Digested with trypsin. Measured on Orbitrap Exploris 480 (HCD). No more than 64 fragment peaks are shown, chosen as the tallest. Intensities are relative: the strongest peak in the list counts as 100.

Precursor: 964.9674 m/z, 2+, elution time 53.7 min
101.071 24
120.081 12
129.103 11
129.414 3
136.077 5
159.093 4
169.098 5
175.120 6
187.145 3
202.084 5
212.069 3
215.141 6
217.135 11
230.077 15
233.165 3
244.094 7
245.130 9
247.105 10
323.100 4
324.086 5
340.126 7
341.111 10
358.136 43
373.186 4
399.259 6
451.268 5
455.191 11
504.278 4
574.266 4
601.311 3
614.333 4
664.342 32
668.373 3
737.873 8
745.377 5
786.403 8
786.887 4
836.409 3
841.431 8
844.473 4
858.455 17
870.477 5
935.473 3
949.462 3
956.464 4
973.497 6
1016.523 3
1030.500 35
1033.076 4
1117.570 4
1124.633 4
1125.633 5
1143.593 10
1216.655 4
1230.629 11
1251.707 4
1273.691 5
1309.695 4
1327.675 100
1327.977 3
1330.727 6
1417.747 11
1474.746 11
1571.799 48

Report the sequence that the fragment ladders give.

With m/z 964.9674 and charge 2+, the precursor has a neutral mass of 1927.920 Da.

From the C-terminus, the y series, with water plus one proton (19.018) as its origin:
y1 175.120: +156.102 = R
y3 451.268: +276.148 = a gap consistent with L/I + Y
y4 614.333: +163.065 = Y
y5 745.377: +131.044 = M
y6 858.455: +113.078 = L/I
y7 973.497: +115.042 = D
y8 1030.500: +57.003 = G
y9 1143.593: +113.093 = L/I
y10 1230.629: +87.036 = S
y11 1327.675: +97.046 = P
y12 1474.746: +147.071 = F
y13 1571.799: +97.053 = P
What remains between the final y ion and the whole peptide (MH+)? 357.13 = a gap, left open

The b ions, taken from the N-terminus, build up from a proton (1.007):
b2 230.077: +229.070 = a gap consistent with D + N
b3 358.136: +128.059 = Q
b4 455.191: +97.055 = P
b(n) 956.464: +501.273 = a gap, left open

That gives [229.070]QPFPSLGDLMY[276.148]R; these steps do not settle the rest. Each L may be isoleucine.

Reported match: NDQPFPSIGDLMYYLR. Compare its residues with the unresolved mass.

- ND: calculated 229.070, observed 229.070
- YL: calculated 276.147, observed 276.148
Total: 1927.914 Da calculated, 1927.920 Da from the precursor.

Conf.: almost certain
Ions assigned:
  101.071 immonium Q
  120.081 immonium F
  136.077 immonium Y
  175.120 y1
  202.084 a2
  212.069 b2-H2O
  217.135 PF-CO internal
  230.077 b2
  244.094 DQ internal
  245.130 PF internal
  340.126 b3-H2O
  341.111 b3-NH3
  358.136 b3
  373.186 QPF internal
  451.268 y3
  455.191 b4
  614.333 y4
  664.342 y11^2
  737.873 y12^2
  745.377 y5
  786.403 y13^2
  841.431 y6-NH3
  858.455 y6
  956.464 b9
  973.497 y7
  1030.500 y8
  1143.593 y9
  1230.629 y10
  1327.675 y11
  1474.746 y12
  1571.799 y13